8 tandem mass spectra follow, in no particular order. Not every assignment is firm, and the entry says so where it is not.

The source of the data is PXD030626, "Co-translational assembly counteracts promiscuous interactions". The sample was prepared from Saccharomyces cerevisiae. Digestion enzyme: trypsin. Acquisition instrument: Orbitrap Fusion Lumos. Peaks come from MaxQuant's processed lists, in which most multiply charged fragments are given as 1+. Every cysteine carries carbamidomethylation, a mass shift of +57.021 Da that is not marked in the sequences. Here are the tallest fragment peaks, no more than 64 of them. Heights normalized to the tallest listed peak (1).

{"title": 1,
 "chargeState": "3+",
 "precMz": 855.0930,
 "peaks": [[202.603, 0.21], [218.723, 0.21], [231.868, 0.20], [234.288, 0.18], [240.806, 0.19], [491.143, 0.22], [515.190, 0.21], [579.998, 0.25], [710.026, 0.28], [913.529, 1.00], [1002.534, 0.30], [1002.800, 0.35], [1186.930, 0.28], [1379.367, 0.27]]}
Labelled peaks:
- y(17)++, 1002.534
Putative peptide: [Acetyl]-MEEQFTNQKKVSHLQSLMNTK, possible
Measured neutral mass: 2562.257 Da

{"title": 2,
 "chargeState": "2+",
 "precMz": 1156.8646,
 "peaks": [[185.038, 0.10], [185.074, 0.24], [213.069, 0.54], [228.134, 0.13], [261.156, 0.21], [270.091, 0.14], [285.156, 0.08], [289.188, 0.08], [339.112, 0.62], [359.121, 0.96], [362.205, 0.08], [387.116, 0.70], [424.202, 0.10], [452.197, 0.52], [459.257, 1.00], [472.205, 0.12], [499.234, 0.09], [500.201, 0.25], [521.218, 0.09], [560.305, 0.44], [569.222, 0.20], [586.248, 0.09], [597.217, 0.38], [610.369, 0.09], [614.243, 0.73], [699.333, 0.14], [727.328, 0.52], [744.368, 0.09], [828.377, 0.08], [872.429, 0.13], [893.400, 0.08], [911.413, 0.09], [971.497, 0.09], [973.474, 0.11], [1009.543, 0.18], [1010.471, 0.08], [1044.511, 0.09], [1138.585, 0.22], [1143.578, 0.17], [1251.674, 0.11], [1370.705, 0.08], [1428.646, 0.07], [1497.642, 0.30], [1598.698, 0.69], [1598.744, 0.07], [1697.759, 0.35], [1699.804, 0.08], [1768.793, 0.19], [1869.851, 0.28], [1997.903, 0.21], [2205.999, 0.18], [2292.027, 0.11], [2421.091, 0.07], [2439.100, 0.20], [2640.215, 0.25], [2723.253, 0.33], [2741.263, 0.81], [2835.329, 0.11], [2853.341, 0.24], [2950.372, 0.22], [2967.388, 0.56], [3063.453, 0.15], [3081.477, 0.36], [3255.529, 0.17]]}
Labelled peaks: none made
Putative peptide: no reliable match
Measured neutral mass: 2311.715 Da

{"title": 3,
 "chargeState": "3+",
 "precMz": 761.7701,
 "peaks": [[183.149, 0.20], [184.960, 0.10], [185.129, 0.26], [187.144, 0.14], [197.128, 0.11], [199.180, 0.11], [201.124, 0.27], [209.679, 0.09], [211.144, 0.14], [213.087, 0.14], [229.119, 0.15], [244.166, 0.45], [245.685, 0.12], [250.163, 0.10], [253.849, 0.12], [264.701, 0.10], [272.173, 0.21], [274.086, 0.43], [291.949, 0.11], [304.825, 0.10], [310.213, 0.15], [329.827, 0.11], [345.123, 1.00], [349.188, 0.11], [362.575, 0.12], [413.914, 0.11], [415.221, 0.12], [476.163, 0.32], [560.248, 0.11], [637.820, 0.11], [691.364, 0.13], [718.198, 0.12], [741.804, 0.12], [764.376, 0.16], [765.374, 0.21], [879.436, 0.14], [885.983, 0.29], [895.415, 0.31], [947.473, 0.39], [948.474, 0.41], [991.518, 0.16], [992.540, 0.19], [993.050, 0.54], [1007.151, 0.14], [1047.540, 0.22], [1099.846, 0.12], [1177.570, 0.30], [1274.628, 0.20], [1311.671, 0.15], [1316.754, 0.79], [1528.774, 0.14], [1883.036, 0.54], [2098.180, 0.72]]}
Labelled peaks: none made
Putative peptide: none found
Measured neutral mass: 2282.288 Da

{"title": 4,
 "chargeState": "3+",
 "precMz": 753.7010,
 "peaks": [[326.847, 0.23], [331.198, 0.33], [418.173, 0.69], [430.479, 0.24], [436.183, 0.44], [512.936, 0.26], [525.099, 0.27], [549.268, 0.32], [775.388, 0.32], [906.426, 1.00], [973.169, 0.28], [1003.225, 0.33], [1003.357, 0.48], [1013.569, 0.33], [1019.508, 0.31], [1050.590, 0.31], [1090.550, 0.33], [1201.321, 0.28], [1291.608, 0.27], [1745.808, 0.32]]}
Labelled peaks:
- y(3), 331.198
- y(7), 775.388
- y(8), 906.426
- y(9), 1019.508
- y(10), 1090.550
- b(5)-H2O, 436.183
- b(6)-H2O, 549.268
Putative peptide: [Gln->pyro-Glu]-QPGSTIVAGDIM[Oxidation]AIMTLDDPSK, possible
Measured neutral mass: 2258.081 Da

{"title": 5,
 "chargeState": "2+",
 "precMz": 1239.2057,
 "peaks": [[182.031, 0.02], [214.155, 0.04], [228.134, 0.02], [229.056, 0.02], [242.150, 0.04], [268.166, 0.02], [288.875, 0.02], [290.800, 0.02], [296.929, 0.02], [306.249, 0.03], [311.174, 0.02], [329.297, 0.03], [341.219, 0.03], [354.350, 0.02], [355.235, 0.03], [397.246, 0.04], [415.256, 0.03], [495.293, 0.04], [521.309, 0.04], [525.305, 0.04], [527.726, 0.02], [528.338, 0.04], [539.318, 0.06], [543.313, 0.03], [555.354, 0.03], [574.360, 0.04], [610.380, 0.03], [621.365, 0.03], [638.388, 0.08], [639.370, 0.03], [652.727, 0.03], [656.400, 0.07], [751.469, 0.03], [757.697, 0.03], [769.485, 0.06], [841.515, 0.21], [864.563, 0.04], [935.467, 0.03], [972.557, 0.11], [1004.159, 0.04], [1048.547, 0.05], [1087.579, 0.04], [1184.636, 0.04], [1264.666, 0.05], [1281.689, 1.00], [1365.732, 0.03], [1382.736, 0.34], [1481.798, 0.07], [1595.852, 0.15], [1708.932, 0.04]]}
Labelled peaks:
- y(5), 574.360
- y(8), 841.515
- y(9), 972.557
- y(10), 1087.579
- y(11), 1184.636
- y(12), 1281.689
- y(13), 1382.736
- y(14), 1481.798
- y(15), 1595.852
- y(16), 1708.932
- b(2), 242.150
- b(3), 355.235
- b(6), 656.400
- b(7), 769.485
- y(12)-NH3, 1264.666
- b(5)-H2O, 539.318
- b(6)-H2O, 638.388
- b(6)-NH3, 639.370
- b(7)-H2O, 751.469
- b(8)-H2O, 864.563
- a(2), 214.155
- int. LN, 228.134
- int. PGI, 268.166
- int. LLN, 341.219
- int. ITTV, 415.256
- int. PGINL, 495.293
Putative peptide: QIITTVLLNVTPPDMPGINLISK, confident
Precursor mass error: -0.3 ppm | Backbone bonds with an ion: 13 of 22 | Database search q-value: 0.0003 | Measured neutral mass: 2476.397 Da | Residues the ladder does not order: Q1-I2, T4-V6, P16-I18, N19-K23

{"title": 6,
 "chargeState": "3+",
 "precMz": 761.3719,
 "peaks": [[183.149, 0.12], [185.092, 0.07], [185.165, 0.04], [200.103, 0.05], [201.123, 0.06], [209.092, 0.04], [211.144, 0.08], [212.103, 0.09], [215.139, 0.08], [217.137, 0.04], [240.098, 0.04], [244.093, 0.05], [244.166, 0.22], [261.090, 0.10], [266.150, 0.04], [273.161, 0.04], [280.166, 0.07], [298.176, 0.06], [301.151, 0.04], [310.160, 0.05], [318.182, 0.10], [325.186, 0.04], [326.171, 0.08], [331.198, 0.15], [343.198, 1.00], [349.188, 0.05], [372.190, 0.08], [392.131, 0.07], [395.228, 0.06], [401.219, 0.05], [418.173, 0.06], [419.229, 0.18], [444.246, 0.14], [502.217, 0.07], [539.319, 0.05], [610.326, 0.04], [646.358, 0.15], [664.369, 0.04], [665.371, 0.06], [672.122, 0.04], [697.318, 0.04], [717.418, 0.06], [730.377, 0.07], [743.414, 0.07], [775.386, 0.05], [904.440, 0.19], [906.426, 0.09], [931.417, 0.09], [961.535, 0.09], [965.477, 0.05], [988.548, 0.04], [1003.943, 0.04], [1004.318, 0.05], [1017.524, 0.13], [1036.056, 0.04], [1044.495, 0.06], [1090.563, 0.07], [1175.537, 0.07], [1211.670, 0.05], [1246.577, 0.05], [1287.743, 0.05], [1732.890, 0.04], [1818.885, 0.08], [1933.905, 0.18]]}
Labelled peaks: none made
Putative peptide: unassigned
Measured neutral mass: 2281.094 Da

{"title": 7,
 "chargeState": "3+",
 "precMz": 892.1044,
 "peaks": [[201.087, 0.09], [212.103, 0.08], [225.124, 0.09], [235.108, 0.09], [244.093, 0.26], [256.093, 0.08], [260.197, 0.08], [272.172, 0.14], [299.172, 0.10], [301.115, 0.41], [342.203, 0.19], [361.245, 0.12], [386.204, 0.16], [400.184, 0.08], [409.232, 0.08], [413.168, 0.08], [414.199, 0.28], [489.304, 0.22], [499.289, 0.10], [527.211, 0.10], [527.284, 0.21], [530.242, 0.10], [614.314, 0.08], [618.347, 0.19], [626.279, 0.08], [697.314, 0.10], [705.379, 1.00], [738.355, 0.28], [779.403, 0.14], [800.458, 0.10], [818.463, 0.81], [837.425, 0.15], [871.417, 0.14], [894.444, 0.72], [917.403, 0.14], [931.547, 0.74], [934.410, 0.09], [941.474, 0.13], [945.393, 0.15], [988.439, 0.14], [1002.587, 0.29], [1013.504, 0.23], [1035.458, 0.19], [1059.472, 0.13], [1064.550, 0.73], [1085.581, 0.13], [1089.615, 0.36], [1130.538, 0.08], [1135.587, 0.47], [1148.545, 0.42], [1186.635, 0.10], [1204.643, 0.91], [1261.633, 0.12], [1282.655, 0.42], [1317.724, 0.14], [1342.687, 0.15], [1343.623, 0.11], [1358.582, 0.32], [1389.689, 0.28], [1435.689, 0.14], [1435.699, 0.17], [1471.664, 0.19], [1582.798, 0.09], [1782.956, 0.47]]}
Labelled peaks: none made
Putative peptide: none found
Measured neutral mass: 2673.291 Da

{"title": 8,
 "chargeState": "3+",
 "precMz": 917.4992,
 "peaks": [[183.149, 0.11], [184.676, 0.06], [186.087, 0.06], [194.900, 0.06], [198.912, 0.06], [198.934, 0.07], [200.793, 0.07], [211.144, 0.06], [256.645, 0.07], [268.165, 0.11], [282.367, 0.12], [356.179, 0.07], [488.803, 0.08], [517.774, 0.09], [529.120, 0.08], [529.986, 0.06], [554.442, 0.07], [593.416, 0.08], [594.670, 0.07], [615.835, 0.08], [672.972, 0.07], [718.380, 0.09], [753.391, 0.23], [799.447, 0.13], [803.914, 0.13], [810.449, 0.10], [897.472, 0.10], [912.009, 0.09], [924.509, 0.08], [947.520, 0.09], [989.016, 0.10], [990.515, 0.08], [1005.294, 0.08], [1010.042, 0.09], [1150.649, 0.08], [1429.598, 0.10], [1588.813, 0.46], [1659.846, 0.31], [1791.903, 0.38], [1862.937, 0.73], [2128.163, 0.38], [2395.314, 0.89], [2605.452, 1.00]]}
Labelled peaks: none made
Putative peptide: no reliable match
Measured neutral mass: 2749.476 Da